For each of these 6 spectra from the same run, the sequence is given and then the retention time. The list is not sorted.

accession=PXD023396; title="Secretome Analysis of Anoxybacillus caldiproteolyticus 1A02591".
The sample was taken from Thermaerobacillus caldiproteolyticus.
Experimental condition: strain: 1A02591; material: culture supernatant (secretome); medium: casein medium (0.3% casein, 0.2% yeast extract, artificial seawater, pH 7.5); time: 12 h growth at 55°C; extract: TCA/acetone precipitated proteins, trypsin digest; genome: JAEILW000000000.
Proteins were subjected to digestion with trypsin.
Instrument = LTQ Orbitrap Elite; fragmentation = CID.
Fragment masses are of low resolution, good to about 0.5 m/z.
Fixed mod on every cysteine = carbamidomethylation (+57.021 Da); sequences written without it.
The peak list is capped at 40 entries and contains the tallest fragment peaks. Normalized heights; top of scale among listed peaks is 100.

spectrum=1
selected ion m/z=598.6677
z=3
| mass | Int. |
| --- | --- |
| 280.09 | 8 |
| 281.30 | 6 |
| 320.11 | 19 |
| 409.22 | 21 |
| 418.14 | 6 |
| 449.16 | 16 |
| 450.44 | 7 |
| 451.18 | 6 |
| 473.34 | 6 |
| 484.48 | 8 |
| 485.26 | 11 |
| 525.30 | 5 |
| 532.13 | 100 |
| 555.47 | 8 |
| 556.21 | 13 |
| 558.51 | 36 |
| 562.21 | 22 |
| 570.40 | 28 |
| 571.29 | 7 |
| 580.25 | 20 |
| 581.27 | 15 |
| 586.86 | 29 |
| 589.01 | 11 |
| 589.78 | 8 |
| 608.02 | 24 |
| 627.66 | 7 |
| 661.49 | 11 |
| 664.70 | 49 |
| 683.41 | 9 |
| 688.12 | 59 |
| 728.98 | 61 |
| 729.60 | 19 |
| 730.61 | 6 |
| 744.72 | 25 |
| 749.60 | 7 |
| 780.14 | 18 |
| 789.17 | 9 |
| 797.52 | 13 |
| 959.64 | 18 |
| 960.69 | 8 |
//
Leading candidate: EAHELVRPIFEAIAAK [0.99]
Fragment matches: 473.34 (y5), 749.60 (y7), 959.64 (y9), 558.51 (y10++), 608.02 (y11++), 664.70 (y12++), 728.98 (y13++), 797.52 (y14++), 532.13 (y14+++), 580.25 (b5), 418.14 (b7++), 661.49 (b11++), 789.17 (b14++), 320.11 (b3-H2O), 449.16 (b4-H2O), 562.21 (b5-H2O), 688.12 (b12-H2O++), 780.14 (b14-H2O++), 960.69 (y9 M+1)
tR = 82.6 min

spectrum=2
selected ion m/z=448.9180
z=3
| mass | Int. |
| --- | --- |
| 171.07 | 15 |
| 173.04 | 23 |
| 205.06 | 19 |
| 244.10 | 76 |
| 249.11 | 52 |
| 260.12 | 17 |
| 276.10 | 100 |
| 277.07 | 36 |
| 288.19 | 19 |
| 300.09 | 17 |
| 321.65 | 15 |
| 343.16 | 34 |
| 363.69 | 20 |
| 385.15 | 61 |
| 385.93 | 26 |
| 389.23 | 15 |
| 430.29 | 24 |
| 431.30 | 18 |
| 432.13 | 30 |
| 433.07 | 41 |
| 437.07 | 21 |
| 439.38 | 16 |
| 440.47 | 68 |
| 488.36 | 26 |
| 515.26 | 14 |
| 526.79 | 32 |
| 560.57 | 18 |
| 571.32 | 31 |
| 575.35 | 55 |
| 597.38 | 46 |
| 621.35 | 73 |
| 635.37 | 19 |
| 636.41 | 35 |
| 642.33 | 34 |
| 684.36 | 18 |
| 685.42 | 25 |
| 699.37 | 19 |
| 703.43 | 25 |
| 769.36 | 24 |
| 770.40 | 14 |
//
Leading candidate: AKLEEAGASVEIK [0.99]
Fragment matches: 260.12 (y2), 389.23 (y3), 488.36 (y4), 575.35 (y5), 288.19 (y5++), 703.43 (y7), 571.32 (b5), 642.33 (b6), 321.65 (b6++), 699.37 (b7), 685.42 (y7-H2O)
tR = 44.5 min

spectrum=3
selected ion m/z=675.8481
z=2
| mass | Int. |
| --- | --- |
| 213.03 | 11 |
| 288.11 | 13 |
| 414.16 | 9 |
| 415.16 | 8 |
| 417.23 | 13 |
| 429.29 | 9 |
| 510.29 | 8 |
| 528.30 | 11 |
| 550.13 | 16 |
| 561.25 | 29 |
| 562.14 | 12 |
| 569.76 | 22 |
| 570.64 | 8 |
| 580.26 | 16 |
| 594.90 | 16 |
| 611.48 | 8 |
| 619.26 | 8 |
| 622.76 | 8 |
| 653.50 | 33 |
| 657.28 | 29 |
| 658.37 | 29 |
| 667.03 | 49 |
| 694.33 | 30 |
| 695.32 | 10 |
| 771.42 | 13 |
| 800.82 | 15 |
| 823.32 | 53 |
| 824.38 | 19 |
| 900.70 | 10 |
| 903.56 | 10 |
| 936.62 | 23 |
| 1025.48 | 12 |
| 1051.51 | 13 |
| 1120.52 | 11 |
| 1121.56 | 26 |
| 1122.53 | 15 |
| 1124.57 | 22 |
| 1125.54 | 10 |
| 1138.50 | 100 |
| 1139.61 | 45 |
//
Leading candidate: LVSDLENYELR [0.99]
Fragment matches: 288.11 (y2), 417.23 (y3), 580.26 (y4), 694.33 (y5), 823.32 (y6), 1051.51 (y8), 1138.50 (y9), 569.76 (y9++), 619.26 (y10++), 213.03 (b2), 415.16 (b4), 528.30 (b5), 657.28 (b6), 771.42 (b7), 1120.52 (y9-H2O), 1121.56 (y9-NH3), 510.29 (b5-H2O), 667.03 (precursor-H2O++), 695.32 (y5 M+1), 824.38 (y6 M+1), 1122.53 (y9-NH3 M+1), 1139.61 (y9 M+1)
tR = 77.4 min

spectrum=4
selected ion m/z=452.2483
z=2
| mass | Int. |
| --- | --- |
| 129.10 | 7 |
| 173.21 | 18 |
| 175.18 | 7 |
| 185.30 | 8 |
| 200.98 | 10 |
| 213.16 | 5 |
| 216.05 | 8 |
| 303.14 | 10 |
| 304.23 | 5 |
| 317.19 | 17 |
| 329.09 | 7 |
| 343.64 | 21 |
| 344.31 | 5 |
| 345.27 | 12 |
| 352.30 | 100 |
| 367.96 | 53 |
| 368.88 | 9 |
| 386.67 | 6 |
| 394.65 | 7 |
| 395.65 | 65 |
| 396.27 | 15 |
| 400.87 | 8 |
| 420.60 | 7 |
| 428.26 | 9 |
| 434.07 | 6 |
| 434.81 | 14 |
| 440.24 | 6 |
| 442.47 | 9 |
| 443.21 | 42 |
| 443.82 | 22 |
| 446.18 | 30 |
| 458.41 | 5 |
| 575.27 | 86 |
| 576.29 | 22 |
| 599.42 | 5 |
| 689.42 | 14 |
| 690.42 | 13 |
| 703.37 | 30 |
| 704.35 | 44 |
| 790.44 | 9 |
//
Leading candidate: LSKEEAAR [0.99]
Fragment matches: 175.18 (y1), 317.19 (y3), 446.18 (y4), 575.27 (y5), 703.37 (y6), 352.30 (y6++), 790.44 (y7), 395.65 (y7++), 200.98 (b2), 329.09 (b3), 458.41 (b4), 428.26 (y4-H2O), 386.67 (y7-H2O++), 440.24 (b4-H2O), 173.21 (a2), 443.21 (precursor-H2O++), 576.29 (y5 M+1)
tR = 14.6 min

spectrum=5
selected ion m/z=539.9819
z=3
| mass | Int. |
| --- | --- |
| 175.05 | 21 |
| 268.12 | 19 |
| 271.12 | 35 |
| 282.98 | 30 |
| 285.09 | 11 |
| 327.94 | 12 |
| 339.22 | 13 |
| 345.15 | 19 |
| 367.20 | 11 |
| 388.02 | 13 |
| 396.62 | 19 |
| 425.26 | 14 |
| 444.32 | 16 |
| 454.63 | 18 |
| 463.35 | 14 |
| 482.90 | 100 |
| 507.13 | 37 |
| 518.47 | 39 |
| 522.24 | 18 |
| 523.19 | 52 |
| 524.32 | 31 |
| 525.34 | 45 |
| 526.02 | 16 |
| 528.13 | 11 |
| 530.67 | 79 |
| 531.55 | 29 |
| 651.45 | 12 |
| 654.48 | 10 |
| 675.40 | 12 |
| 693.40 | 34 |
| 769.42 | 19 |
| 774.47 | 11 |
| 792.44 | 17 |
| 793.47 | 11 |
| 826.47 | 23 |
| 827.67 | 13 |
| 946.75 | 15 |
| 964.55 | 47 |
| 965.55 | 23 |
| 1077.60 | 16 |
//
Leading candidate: EGPKPIAVGDLPVAVR [0.99]
Fragment matches: 175.05 (y1), 345.15 (y3), 444.32 (y4), 271.12 (y5++), 654.48 (y6), 327.94 (y6++), 769.42 (y7), 826.47 (y8), 463.35 (y9++), 693.40 (b7), 792.44 (b8), 396.62 (b8++), 425.26 (b9++), 964.55 (b10), 482.90 (b10++), 1077.60 (b11), 675.40 (b7-H2O), 774.47 (b8-H2O), 793.47 (b8 M+1), 965.55 (b10 M+1)
tR = 80.1 min

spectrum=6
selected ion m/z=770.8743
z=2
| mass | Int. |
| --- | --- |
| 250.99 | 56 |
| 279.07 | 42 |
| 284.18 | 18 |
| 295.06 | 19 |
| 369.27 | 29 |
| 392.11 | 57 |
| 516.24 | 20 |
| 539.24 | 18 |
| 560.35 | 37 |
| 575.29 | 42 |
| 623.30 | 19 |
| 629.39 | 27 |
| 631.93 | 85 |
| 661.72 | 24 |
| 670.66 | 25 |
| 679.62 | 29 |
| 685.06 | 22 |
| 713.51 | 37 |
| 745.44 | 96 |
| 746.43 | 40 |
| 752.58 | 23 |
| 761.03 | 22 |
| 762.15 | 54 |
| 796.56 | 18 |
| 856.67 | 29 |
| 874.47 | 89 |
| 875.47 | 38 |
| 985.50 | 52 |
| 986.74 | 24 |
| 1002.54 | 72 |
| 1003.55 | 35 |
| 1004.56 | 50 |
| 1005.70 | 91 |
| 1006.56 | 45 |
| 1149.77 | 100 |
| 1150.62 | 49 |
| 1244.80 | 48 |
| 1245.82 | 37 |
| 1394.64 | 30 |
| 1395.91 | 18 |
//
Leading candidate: DYLFQEGQYLHK [0.99]
Fragment matches: 284.18 (y2), 560.35 (y4), 745.44 (y6), 874.47 (y7), 1002.54 (y8), 1149.77 (y9), 575.29 (y9++), 631.93 (y10++), 713.51 (y11++), 279.07 (b2), 392.11 (b3), 539.24 (b4), 796.56 (b6), 1394.64 (b11), 250.99 (a2), 762.15 (precursor-H2O++), 746.43 (y6 M+1), 875.47 (y7 M+1), 1003.55 (y8 M+1), 1150.62 (y9 M+1)
tR = 75.1 min